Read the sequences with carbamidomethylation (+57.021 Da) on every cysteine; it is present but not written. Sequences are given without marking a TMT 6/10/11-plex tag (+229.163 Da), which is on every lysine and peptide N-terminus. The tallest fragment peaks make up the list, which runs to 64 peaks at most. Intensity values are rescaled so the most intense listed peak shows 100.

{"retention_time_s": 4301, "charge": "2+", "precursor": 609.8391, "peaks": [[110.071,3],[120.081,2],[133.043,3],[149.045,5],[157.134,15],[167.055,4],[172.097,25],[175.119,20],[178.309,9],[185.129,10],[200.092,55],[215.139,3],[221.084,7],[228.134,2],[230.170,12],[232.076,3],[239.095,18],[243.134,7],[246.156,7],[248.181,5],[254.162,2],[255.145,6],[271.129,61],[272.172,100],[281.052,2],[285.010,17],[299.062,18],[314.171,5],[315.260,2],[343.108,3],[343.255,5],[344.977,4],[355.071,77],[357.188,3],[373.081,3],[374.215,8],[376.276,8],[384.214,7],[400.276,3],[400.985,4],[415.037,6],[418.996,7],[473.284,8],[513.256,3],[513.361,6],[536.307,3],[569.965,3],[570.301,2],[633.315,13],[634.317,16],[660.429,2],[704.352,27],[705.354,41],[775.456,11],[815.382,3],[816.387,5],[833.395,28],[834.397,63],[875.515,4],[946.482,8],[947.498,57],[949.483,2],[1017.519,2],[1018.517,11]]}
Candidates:
1. LGLFDGDPR, almost certain, 99%
Formula: C52[13C]4H88N13[15N]O16 | Calculated mass: 1217.6607 Da | Error: +2.4 ppm | Backbone bonds with an ion: 7 of 8 | Precursor neutral mass: 1217.664 Da | Residues whose order the peaks leave open: G6-D7
Peaks accounted for: 175.12 = y1; 272.17 = y2; 343.26 = b1; 400.28 = b2; 513.36 = b3; 660.43 = b4; 775.46 = b5; 947.50 = b7; 254.16 = y2-18; 255.15 = y2-17; 315.26 = a1; 120.08 = imm(F); 230.17 = whole tag

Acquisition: Sample from Arabidopsis thaliana. Sample conditions: strain: Col-4; material: seedlings; genotype: wild type; medium: half-strength Murashige and Skoog, 1% sucrose, agar; fraction: 5. Protein digestion was performed with trypsin. Instrument and fragmentation method: Orbitrap Fusion Lumos, HCD.